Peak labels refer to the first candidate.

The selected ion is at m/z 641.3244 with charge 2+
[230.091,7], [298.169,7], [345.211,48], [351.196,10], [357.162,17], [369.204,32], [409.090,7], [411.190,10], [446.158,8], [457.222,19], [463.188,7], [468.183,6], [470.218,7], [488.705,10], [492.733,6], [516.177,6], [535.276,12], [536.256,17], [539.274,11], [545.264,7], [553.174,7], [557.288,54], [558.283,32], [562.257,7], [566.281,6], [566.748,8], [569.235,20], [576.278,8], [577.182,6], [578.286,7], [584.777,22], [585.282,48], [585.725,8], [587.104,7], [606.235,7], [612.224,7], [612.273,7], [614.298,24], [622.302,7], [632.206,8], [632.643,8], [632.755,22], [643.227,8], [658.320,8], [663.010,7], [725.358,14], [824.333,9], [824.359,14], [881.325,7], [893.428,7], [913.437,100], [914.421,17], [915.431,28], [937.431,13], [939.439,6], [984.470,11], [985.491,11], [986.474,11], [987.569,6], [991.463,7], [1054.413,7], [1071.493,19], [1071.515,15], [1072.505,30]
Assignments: 345.211: y3 +PTK; 557.288: y5 +PD; 913.437: y8 +PC(+57.02)V; 457.222: y8^2+; 984.470: y9 +A; 1071.515: y10 +S; 536.256: y10^2+; 584.777: y11^2+ +P; 298.169: b3 +LPS; 725.358: b7; 937.431: b9 +PD; 539.274: y5-H2O; 351.196: b4-H2O; 569.235: internal-PC(+57.02)VPD; 612.273: internal-PSAPC(+57.02)V
Interpretation: LPSAPC(+57.02)VPDPTK
Chance of being right: 0.99
Modifications: carbamidomethylation on C6 | Monoisotopic mass: 1280.6435 Da | Error: -7.2 ppm | Share of listed intensity explained: 39% | Cleavages seen: 6 of 11

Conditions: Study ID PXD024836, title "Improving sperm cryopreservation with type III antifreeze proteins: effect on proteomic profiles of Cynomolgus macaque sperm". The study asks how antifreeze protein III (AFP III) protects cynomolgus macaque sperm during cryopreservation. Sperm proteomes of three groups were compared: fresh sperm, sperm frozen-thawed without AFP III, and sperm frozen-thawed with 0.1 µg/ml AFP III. Conditions of this sample: organism: Macaca fascicularis; material: sperm. Cleaved with trypsin. The instrument was timsTOF Pro.